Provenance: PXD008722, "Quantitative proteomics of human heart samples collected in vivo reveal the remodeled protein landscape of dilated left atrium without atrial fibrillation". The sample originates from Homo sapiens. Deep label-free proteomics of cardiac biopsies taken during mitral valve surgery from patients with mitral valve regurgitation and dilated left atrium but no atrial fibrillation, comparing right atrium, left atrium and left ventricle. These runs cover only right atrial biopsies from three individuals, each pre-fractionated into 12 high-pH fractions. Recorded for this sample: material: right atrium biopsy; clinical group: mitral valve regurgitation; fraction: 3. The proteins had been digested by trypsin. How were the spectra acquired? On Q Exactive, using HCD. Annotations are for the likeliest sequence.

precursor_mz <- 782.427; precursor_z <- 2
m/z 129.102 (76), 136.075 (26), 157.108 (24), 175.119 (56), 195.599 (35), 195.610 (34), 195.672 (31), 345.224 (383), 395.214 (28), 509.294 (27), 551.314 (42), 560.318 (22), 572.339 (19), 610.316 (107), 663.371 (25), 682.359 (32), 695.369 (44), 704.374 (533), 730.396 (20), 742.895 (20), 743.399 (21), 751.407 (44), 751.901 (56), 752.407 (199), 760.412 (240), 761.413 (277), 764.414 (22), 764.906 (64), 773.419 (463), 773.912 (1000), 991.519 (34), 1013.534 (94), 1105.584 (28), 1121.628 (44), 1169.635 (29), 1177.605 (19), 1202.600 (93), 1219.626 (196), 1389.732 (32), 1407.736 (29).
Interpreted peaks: 157.108 -> y1-H2O, 175.119 -> y1, 345.224 -> y3, 395.214 -> b3, 551.314 -> b4, 610.316 -> b12^2, 663.371 -> y13^2, 695.369 -> b14^2, 773.419 -> prec-H2O^2, 773.912 -> prec-NH3^2, 1013.534 -> y11, 1169.635 -> y12, 1202.600 -> b12-NH3, 1219.626 -> b12, 1389.732 -> b14
Matches:
1. THRRPGAVATGDIGR [highly likely, 90%]
Modifications: none
Molecular formula: C64H110N26O20
Calculated monoisotopic mass: 1562.8390 Da
Intensity explained: 57%
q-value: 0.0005
From protein: Large ribosomal subunit protein uL3m (MRPL3, P09001)
Measured neutral mass: 1562.839 Da
Residues the ladder does not order: T1-H2, P5-D12, I13-G14